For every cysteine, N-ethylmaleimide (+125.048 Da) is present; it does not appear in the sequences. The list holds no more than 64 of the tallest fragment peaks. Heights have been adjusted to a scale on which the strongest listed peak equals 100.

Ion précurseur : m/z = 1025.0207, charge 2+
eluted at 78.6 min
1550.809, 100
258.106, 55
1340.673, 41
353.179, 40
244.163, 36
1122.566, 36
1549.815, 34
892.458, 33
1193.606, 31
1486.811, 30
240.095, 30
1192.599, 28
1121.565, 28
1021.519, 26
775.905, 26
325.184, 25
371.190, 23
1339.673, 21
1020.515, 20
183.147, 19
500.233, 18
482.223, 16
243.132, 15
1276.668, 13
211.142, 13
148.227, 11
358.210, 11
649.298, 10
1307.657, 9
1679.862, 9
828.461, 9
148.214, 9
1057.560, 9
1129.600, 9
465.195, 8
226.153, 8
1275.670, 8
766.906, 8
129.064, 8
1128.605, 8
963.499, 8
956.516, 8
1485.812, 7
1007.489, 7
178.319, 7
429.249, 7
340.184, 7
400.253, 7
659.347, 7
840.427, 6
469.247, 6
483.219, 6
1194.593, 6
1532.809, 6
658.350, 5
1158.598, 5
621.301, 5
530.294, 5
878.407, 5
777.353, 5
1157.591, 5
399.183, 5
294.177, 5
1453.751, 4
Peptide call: EQIEPIFATGAPTM(+15.99)FGVPK (firm)
Modified residues: oxidation on M14
Elemental formula: C94H145N21O28S
Calculated monoisotopic mass: 2048.0289 Da
Precursor error: -1.0 ppm
Intensity explained: 63%
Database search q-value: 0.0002
Observed mass: 2048.027 Da
Order not fixed by the main ion series: E1-Q2, P5-I6, P12-F15, G16-V17, P18-K19
Fragment matches: 129.064 -> internal GA, 183.147 -> internal PI-28, 211.142 -> internal PI, 226.153 -> y2-18, 240.095 -> b2-18, 243.132 -> internal IE, 244.163 -> y2, 258.106 -> b2, 340.184 -> internal IEP, 353.179 -> b3-18, 358.210 -> internal PIF, 371.190 -> b3, 400.253 -> y4, 429.249 -> internal PIFA, 482.223 -> b4-18, 500.233 -> b4, 530.294 -> y5-17, 649.298 -> internal PTM(+15.99)FGV, 766.906 -> y15-17(2+), 828.461 -> y8-64, 840.427 -> b7-17, 892.458 -> y8, 956.516 -> y10-64, 963.499 -> y9, 1020.515 -> y10, 1057.560 -> y11-64, 1121.565 -> y11, 1122.566 -> y11+i, 1128.605 -> y12-64, 1129.600 -> y12-64+i, 1157.591 -> b11, 1158.598 -> b11+i, 1192.599 -> y12, 1193.606 -> y12+i, 1275.670 -> y13-64, 1339.673 -> y13, 1485.812 -> y15-64, 1549.815 -> y15

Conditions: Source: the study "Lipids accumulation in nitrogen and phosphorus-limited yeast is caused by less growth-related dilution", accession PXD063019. The study covers Yarrowia lipolytica and Rhodotorula toruloides. Sample details: strain: IFO0880; material: cells; method: label-free data-dependent acquisition, Orbitrap Fusion Lumos. The protein sample was treated with trypsin for digestion. Note that fragmentation was by HCD.